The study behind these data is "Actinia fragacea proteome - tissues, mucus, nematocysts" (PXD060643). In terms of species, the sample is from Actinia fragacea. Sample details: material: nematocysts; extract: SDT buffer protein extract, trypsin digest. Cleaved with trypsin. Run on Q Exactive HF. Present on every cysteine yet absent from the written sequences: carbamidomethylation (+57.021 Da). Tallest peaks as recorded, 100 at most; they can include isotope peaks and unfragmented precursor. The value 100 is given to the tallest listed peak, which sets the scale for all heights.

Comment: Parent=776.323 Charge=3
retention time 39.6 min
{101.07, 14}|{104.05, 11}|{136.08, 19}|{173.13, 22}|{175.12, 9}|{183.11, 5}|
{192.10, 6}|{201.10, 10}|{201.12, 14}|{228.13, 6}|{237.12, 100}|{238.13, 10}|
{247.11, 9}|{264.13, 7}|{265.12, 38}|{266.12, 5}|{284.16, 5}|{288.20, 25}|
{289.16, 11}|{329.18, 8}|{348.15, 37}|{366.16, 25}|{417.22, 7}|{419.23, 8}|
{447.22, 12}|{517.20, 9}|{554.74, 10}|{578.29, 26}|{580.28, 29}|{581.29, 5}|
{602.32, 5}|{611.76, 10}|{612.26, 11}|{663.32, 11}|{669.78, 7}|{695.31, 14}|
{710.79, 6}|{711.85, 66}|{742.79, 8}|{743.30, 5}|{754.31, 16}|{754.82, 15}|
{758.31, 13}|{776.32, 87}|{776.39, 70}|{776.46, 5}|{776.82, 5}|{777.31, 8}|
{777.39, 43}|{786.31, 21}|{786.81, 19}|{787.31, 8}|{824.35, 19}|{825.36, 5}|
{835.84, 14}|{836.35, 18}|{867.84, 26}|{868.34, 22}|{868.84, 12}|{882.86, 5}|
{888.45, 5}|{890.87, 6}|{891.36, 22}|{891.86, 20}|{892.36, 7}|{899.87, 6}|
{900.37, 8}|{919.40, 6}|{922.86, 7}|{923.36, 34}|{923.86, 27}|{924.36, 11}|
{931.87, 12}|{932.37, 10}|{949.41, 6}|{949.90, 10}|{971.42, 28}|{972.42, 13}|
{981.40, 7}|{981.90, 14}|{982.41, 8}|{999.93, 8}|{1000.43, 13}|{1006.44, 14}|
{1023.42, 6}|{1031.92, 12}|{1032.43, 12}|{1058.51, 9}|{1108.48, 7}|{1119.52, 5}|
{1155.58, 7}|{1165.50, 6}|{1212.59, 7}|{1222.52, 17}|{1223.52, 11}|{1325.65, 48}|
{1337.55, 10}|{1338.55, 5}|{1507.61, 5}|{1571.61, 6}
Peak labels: y(1) = 175.12 | y(3) = 289.16 | y(4) = 417.22 | y(5) = 580.28 | y(6) = 695.31 | y(6)²⁺ = 348.15 | y(7) = 824.35 | y(8) = 971.42 | y(9) = 1108.48 | y(9)²⁺ = 554.74 | y(10) = 1165.50 | y(11) = 1222.52 | y(11)²⁺ = 611.76 | y(12) = 1337.55 | y(13)²⁺ = 742.79 | y(14) = 1571.61 | y(14)²⁺ = 786.31 | y(15)²⁺ = 867.84 | y(16)²⁺ = 931.87 | y(17)²⁺ = 981.40 | y(18)²⁺ = 1031.92 | b(2) = 265.12 | b(3) = 366.16 | y(13)-CH4SO²⁺ = 710.79 | y(14)-CH4SO = 1507.61 | y(14)-CH4SO²⁺ = 754.31 | y(15)-CH4SO²⁺ = 835.84 | y(16)-CH4SO²⁺ = 899.87 | y(16)-H2O²⁺ = 922.86 | y(16)-NH3²⁺ = 923.36 | y(17)-CH4SO²⁺ = 949.41 | y(18)-CH4SO²⁺ = 999.93 | y(18)-NH3²⁺ = 1023.42 | b(2)-H2O = 247.11 | b(4)-H2O = 447.22 | b(12)-H2O²⁺ = 669.78 | a(2) = 237.12 | prec³⁺ = 776.32 | internal-TV-CO = 173.13 | internal-TV-H2O = 183.11 | internal-TV = 201.12 | internal-VQ = 228.13 | internal-TVQ = 329.18 | immonium Q = 101.07 | immonium M = 104.05 | immonium Y = 136.08 | a(2) M+1 = 238.13 | b(2) M+1 = 266.12 | y(5) M+1 = 581.29 | y(11)²⁺ M+1 = 612.26 | y(13)²⁺ M+1 = 743.30 | y(14)-CH4SO²⁺ M+1 = 754.82 | y(14)²⁺ M+1 = 786.81 | y(14)²⁺ M+2 = 787.31 | y(7) M+1 = 825.36 | y(15)-CH4SO²⁺ M+1 = 836.35 | y(15)²⁺ M+1 = 868.34 | y(15)²⁺ M+2 = 868.84 | y(16)-CH4SO²⁺ M+1 = 900.37 | y(16)-NH3²⁺ M+1 = 923.86 | y(16)-NH3²⁺ M+2 = 924.36 | y(16)²⁺ M+1 = 932.37 | y(17)-CH4SO²⁺ M+1 = 949.90 | y(8) M+1 = 972.42 | y(17)²⁺ M+1 = 981.90 | y(17)²⁺ M+2 = 982.41 | y(18)-CH4SO²⁺ M+1 = 1000.43 | y(18)²⁺ M+1 = 1032.43 | y(11) M+1 = 1223.52 | y(12) M+1 = 1338.55
Proposed peptide: TYTVQYSM[Oxidation]DGGHFEDYQGGR (high, 90%)
PTMs: oxidation on M8
Formula: C100H139N27O36S
Intensity explained: 69%
Cleavages seen: 17 of 19
From protein: Uncharacterized protein LOC116298543 (LOC116298543, A0A6P8ICS9)
Precursor neutral mass: 2325.947 Da
Residues whose order the peaks leave open: T1-Y2